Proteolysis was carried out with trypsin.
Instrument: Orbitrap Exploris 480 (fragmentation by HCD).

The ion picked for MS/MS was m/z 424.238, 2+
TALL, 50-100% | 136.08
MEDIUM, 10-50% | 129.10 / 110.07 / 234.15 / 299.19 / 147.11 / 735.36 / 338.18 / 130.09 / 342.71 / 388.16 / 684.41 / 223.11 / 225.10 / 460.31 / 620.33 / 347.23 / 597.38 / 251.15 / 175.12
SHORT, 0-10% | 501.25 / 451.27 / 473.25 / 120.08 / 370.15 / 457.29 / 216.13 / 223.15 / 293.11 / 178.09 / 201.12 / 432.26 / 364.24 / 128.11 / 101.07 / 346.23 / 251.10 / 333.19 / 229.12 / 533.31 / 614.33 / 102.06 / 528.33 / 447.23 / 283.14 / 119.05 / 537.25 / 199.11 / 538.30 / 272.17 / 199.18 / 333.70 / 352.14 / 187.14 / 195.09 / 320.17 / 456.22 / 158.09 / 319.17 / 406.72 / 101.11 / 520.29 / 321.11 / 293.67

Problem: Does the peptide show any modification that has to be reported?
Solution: No modifications to list.

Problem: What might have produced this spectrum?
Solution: YSHLISK
Chance of being right: 99%

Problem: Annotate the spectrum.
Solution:
101.11	Imm-K
110.07	Imm-H
129.10	y1-H2O
130.09	y1-NH3
136.08	Imm-Y
147.11	y1
201.12	internal IS
216.13	y2-H2O
223.11	a2
223.15	internal HL-CO
225.10	internal SH
234.15	y2
251.10	b2
251.15	internal HL
299.19	y5²⁺
320.17	internal SHL-H2O
333.70	y6-H2O²⁺
338.18	internal SHL
342.71	y6²⁺
347.23	y3
364.24	internal HLI
370.15	b3-H2O
388.16	b3
451.27	internal SHLI
460.31	y4
473.25	a4
501.25	b4
597.38	y5
614.33	b5

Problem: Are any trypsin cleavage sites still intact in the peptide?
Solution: Zero.

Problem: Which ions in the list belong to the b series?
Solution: b2, b3, b4 and b5.

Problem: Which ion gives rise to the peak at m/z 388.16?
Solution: Peak m/z 388.16 -> b3: the first 3 residues (YSH), charge 1+.

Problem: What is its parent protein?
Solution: acid phosphatase (A0A8R2QTC4), residues 75 to 81 (not unique: other genes encoding it, 2).